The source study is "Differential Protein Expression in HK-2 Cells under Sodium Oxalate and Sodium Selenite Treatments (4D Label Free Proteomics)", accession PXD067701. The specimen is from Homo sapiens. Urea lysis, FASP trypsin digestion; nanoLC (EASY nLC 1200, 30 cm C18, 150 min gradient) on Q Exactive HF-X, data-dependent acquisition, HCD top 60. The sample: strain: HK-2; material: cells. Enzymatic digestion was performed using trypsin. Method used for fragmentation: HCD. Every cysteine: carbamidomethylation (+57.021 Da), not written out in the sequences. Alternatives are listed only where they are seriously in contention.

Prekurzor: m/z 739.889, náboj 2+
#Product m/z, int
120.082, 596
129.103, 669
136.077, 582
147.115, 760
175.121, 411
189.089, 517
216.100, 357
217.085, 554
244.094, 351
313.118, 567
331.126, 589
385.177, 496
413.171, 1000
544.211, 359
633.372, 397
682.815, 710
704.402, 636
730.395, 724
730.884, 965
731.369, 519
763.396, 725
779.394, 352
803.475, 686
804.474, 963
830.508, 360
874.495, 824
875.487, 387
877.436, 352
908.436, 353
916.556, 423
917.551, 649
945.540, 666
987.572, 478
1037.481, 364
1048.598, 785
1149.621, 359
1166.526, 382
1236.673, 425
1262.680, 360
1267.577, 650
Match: QNSGFDLQETLVK [65%]
Peak annotations: 120.082: Imm-F, 129.103: y1-H2O, 147.115: y1, 313.118: b3-NH3, 730.884: parent-H2O++, 731.369: parent-NH3++, 830.508: y7, 945.540: y8, 1149.621: y10